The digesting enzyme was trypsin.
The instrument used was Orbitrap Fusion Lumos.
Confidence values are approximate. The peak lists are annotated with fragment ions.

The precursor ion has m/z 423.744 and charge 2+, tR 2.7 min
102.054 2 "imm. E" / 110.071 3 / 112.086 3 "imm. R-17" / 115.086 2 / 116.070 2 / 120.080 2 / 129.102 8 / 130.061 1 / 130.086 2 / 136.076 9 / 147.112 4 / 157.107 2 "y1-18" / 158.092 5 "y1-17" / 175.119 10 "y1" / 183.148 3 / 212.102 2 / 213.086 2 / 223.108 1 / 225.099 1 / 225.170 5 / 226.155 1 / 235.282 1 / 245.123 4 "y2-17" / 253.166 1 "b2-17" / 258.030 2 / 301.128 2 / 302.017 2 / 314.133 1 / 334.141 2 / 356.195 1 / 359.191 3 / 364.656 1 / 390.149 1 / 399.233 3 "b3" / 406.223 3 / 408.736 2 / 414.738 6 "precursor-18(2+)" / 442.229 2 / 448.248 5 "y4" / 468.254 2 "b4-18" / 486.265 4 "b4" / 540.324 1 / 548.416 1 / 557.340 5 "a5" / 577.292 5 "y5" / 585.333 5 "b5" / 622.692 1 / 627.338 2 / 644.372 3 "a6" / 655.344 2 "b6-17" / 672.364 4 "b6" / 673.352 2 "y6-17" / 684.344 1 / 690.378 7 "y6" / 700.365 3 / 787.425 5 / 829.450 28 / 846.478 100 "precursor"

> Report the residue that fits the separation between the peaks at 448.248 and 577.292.
The separation is 129.044, consistent with glutamate (E) at residue mass 129.043.

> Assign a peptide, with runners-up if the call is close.
  RLESVSR (0.99)

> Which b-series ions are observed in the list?
b3, b4, b5 and b6.

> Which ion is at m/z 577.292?
The annotation at m/z 577.292 is y5, which stands for the last 5 residues (ESVSR), charge 1+.

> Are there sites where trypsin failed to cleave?
Yes, 1; the enzyme did not cut after R1.